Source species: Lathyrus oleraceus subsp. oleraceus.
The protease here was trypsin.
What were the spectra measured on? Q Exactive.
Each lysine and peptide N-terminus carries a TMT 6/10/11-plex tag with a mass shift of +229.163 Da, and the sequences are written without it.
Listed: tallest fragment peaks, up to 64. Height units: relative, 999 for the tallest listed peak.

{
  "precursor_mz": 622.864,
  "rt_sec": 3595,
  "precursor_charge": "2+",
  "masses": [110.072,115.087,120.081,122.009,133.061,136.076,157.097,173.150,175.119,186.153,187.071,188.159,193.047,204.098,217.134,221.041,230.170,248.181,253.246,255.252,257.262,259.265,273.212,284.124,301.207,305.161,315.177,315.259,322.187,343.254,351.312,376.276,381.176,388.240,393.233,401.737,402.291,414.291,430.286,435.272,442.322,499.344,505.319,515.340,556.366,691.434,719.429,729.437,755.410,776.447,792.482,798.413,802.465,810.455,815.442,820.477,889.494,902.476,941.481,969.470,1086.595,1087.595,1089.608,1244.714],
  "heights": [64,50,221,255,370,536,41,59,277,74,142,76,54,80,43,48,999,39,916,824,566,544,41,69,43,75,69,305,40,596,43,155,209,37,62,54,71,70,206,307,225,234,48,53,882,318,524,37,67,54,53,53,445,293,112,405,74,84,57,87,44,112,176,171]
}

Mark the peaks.
mz,ion
175.119,y1
322.187,y2
435.272,y3
815.442,y7
902.476,y8
343.254,b1
430.286,b2
810.455,b6
305.161,y2-NH3
798.413,y7-NH3
315.259,a1
402.291,a2
499.344,a3
1244.714,parent
284.124,internal PAD
381.176,internal PPAD
120.081,imm(F)
230.170,whole tag

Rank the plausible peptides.
* LSPPADIFR: high

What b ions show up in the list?
b1, b2 and b6.